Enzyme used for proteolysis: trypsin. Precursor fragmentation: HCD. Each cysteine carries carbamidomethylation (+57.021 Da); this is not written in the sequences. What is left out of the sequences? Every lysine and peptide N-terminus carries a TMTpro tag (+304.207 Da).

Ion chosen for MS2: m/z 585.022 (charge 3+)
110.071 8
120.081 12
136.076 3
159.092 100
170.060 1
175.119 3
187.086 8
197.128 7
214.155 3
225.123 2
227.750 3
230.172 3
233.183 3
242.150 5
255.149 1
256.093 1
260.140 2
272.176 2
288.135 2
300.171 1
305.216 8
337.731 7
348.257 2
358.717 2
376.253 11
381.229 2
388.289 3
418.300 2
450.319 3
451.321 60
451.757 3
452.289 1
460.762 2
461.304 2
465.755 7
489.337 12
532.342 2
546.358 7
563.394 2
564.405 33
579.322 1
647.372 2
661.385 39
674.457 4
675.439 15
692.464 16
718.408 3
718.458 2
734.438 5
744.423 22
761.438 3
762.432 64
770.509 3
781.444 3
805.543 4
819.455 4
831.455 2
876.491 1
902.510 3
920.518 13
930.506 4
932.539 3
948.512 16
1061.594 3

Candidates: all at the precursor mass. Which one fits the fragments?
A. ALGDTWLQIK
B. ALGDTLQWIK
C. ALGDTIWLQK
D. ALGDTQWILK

Best fit: A

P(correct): 0.99
Peak annotations: W immonium = 159.092 | internal LQ-CO = 214.155 | internal LQ = 242.150 | internal TW-CO = 260.140 | internal WL-CO = 272.176 | internal TW = 288.135 | internal WL = 300.171 | intact tag = 305.216 | a1 = 348.257 | b1 = 376.253 | y1 = 451.321 | b2 = 489.337 | b3 = 546.358 | y2 = 564.405 | b4 = 661.385 | y3-H2O = 674.457 | y3-NH3 = 675.439 | y3 = 692.464 | a5 = 734.438 | b5-H2O = 744.423 | b5 = 762.432 | y4 = 805.543 | a6 = 920.518 | b6-H2O = 930.506 | b6 = 948.512 | b7 = 1061.594